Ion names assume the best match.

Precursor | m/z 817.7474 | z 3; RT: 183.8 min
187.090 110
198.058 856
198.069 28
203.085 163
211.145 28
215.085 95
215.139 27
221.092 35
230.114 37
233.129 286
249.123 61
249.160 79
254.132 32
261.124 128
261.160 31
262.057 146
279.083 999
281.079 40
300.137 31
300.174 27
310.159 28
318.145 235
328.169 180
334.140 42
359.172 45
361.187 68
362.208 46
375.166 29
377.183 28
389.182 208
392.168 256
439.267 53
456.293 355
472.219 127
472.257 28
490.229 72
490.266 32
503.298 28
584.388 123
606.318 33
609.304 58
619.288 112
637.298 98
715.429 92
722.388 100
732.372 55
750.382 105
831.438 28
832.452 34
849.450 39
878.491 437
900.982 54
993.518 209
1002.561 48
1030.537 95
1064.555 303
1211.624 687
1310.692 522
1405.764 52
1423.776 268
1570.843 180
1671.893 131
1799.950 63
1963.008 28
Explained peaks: y4 456.29, y5 584.39, y6 715.43, y7 878.49, y8 993.52, y9 1064.56, y10 1211.62, y10^2+ 606.32, y11 1310.69, y12 1423.78, y13 1570.84, y14 1671.89, y16 1799.95, y17 1963.01, y18^2+ 1030.54, b2 279.08, b3 392.17, y4-NH3 439.27, y12-H2O 1405.76, b2-CH4SO 215.09, b3-CH4SO 328.17, int IP 211.15, int YG 221.09, int GAT 230.11, int PY-CO 233.13, int TF 249.12, int PY 261.12, int FL 261.16, int PYG 318.15, int FAD 334.14, int TFL 362.21, int GATF 377.18, int PYGA 389.18, int PYGAT 490.23, int PYGATF 637.30
Sequence: MM[+15.9949]IPYGATFLVFADYMKPALR, 85%; alternatively M[+15.9949]MIPYGATFLVFADYMKPALR, 15%
Precursor mass error: +0.1 ppm
Explained intensity: 72%
Bond coverage: 15 of 20
Protein: Transketolase (tkt, Q8KBB9)
Taxon: Chlorobaculum tepidum
Order taken from the database: M1-M2, G6-A7, P18-R21

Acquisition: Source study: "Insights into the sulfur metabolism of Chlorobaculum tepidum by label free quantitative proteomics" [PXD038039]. The sample comes from Chlorobaculum tepidum TLS. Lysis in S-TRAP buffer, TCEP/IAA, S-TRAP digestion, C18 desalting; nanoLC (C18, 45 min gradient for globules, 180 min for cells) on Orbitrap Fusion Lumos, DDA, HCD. Recorded for this sample: material: whole cell lysate; time: 20 hours post incubation. Protease used: trypsin. Peptides were fragmented with HCD.